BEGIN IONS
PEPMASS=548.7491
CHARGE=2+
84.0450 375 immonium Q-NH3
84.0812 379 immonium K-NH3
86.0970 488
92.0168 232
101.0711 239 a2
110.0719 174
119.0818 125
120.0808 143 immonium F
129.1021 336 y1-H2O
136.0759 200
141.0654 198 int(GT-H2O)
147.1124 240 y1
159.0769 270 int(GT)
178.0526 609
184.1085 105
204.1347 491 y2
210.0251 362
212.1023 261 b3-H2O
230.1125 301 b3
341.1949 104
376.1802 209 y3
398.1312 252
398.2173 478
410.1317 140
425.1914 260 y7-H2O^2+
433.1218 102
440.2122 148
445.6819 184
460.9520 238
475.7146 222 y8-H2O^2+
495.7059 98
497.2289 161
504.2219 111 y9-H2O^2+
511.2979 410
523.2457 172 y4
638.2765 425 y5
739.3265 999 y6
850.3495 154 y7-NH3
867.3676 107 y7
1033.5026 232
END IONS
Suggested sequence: AGTQTDFD[Carbamidomethyl]GK (probable)
Modifications: carbamidomethylation on D8 | Formula: C45H69N13O19 | Monoisotopic mass: 1095.4833 Da | Precursor mass error: +0.3 ppm | Matched intensity: 55% | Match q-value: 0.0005 | Source protein: TonB-linked outer membrane protein, SusC/RagA family (SAMN05444388_103393, A0A1M5LAZ5) | Protein positions: 51-60 | Protein's organism: Flavobacterium johnsoniae

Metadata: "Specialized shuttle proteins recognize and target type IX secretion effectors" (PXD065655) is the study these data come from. The sample material stems from Flavobacterium johnsoniae. Sample conditions: strain: CJ1827 (streptomycin-resistant derivative of ATCC 17061); material: cell lysate; medium: Casitone Yeast Extract (CYE); extract: anti-GFP co-immunoprecipitation after DSSO cross-linking. The enzyme used for digestion was trypsin. The data come from Q Exactive Plus. Where isotope peaks gave a fragment's charge, it was converted to its singly charged m/z.